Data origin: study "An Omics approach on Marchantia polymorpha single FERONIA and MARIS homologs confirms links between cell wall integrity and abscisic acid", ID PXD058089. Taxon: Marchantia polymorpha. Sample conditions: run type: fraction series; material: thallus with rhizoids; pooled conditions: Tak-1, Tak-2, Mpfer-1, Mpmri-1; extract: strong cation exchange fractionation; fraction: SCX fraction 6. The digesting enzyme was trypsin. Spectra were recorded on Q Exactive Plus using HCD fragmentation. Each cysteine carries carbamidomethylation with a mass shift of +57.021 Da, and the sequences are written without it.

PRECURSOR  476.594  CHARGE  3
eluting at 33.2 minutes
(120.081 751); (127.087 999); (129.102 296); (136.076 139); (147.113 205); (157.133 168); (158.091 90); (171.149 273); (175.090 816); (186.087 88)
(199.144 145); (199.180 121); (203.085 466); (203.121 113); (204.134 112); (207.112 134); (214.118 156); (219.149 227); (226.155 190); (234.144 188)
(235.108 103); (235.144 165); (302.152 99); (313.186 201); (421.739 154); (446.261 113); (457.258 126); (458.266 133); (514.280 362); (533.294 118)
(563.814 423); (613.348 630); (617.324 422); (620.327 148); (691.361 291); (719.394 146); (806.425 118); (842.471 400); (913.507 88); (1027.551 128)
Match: AMVVNAPKPGTASGK (prob. 99%)
Modified residues: none | Elemental formula: C61H106N18O19S | Calculated monoisotopic mass: 1426.7602 Da | Matched intensity: 58% | Cleavages seen: 8 of 14 | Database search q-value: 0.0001 | Source protein: Ribonuclease (AXG93_1027s1120, A0A176W327) | Taxon: Marchantia polymorpha | Measured neutral mass: 1426.760 Da
Peak assignments: 147.113 (y1); 204.134 (y2); 617.324 (y7); 842.471 (y9); 421.739 (y9^2+); 913.507 (y10); 457.258 (y10^2+); 1027.551 (y11); 514.280 (y11^2+); 563.814 (y12^2+); 613.348 (y13^2+); 203.085 (b2); 302.152 (b3); 129.102 (y1-H2O); 175.090 (a2); 158.091 (int. NA-CO); 171.149 (int. VV-CO); 186.087 (int. NA); 199.144 (int. VV); 214.118 (int. VN); 226.155 (int. PK); 313.186 (int. VVN)